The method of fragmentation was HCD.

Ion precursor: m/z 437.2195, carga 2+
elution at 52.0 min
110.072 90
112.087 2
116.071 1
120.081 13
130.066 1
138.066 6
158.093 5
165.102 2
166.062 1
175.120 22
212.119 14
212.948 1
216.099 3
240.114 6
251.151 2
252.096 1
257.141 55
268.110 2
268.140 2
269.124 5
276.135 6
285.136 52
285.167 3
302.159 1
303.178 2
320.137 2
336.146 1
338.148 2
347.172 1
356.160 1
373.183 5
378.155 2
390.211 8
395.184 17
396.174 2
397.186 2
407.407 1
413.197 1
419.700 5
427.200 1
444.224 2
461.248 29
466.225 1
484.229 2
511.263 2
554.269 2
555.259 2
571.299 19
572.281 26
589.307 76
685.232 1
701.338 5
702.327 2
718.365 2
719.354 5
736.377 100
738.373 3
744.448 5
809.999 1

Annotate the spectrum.
110.07: imm. H, 112.09: imm. R-NH3, 120.08: imm. F, 158.09: y1-NH3, 175.12: y1, 216.10: internal SQ, 257.14: a2, 276.14: internal FQ, 285.14: b2, 285.17: y2-H2O, 303.18: y2, 347.17: internal FQA, 373.18: y3-NH3, 390.21: y3, 395.18: b3-H2O, 413.20: b3, 444.22: y4-NH3, 461.25: y4, 466.23: b4-H2O, 484.23: b4, 571.30: y5-H2O, 572.28: y5-NH3, 589.31: y5, 718.37: y6-H2O, 719.35: y6-NH3, 736.38: y6

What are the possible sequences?
HFQASQR (99%)

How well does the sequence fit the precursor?
The deviation from the calculated m/z of 437.2199 is -1.0 ppm.

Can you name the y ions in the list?
y1, y2, y3, y4, y5 and y6.

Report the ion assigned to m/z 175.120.
The annotation at m/z 175.120 is y1, which stands for the last residue (R), charge 1+.